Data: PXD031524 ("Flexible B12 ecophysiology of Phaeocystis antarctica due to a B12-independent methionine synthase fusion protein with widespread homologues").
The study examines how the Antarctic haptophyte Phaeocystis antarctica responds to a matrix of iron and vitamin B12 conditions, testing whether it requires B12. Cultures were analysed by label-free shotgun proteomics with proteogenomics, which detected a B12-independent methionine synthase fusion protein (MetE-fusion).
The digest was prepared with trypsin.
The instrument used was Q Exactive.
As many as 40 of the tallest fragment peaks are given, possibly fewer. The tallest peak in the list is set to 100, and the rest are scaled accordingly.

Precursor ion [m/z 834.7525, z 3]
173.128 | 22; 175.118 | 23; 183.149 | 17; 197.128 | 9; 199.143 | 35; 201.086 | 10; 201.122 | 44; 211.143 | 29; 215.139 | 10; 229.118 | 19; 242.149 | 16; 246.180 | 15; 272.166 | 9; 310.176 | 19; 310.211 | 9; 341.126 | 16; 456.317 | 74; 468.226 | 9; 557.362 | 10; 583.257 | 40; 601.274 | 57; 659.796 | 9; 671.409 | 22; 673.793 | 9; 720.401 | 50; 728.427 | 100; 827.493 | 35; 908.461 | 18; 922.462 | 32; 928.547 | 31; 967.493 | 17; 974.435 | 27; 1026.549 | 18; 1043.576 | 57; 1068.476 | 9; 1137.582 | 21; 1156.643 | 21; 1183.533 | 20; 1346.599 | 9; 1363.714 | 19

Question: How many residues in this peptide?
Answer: Length: 23 residues.

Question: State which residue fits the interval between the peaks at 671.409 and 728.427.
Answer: Here the gap is 57.018, a match for glycine (G) with its residue mass of 57.021.

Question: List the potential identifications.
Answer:
1. GGKPTC(+57.02)PPLC(+57.02)DYLDTVGNTPLVK (confidence 99%)

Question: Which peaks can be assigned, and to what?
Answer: 246.180 [y2], 456.317 [y4], 557.362 [y5], 671.409 [y6], 728.427 [y7], 827.493 [y8], 928.547 [y9], 1043.576 [y10], 1156.643 [y11], 601.274 [b6], 908.461 [b9], 1068.476 [b10], 1183.533 [b11], 1346.599 [b12], 673.793 [b12^2], 1026.549 [y10-17], 583.257 [b6-18], 173.128 [internal TV-28], 183.149 [internal PL-28], 201.122 [internal TV], 211.143 [internal PL], 229.118 [internal LD], 310.211 [internal PLV], 468.226 [internal C(+57.02)PPL]

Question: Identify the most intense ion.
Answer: The peak at m/z 728.427 belongs to y7, i.e. the last 7 residues (GNTPLVK), charge 1+.

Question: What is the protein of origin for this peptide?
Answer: Tryptophan synthase beta chain-like PALP domain-containing protein (PANT1444_LOCUS11588, A0A7S0EPT2), residues 49 to 71.

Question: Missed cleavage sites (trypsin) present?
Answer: Missed cleavages: none.